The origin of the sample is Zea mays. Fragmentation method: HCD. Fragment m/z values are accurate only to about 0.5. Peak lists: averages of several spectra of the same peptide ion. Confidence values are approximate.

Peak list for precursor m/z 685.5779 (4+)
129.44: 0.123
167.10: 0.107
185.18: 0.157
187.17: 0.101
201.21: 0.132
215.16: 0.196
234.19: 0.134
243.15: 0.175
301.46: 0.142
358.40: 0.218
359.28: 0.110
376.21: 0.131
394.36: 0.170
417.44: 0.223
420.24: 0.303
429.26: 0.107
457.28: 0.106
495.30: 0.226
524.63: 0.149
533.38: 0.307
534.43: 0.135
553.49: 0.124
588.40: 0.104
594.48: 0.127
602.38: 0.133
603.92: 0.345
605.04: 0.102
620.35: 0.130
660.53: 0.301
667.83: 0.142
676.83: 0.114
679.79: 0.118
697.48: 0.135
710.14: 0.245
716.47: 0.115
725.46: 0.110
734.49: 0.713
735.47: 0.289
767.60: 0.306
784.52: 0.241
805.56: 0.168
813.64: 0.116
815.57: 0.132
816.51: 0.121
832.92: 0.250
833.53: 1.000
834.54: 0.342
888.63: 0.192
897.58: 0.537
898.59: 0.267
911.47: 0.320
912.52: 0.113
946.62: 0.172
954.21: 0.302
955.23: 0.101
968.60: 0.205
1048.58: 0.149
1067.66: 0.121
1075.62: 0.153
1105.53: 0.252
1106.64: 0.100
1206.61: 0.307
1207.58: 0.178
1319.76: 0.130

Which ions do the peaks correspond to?
y2+ +SK at 234.19; y3+ +C(cam) at 394.36; y4+ +T at 495.30; y5+ +V at 594.48; y6+ +M at 725.46; y8+ +GE at 911.47; y9+ +H at 1048.58; y10+ +G at 1105.53; y10++ at 553.49; y11+ +T at 1206.61; y12+ +I at 1319.76; y12++ at 660.53; y13++ +V at 710.14; y15++ +MD at 832.92; y16++ +E at 897.58; y17++ +L at 954.21; b4+ at 420.24; b5+ +I at 533.38; b6+ +S at 620.35; b7+ +N at 734.49; b8+ +V at 833.53; b8++ at 417.44; b9+ +L at 946.62; b10+ +E at 1075.62; y3-H2O+ at 376.21; y16-H2O++ at 888.63; b6-H2O+ at 602.38; b8-H2O+ at 815.57; a2+ at 167.10; b11++ or y11++ at 603.92; b7-H2O+ or b20+++ at 716.47; y14++ or b14++ at 767.60; b5+ iso1 at 534.43; b7+ iso1 at 735.47; b8+ iso1 at 834.54; y8+ iso1 at 912.52; y10+ iso1 at 1106.64; y11+ iso1 at 1207.58

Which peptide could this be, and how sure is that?
HGPQISNVLEMDVITGHGEMVTC(cam)SK
Assignment confidence: confident, 99%

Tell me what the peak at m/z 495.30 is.
Identity of m/z 495.30: y4+ - the last 4 residues (TCSK), charge 1+.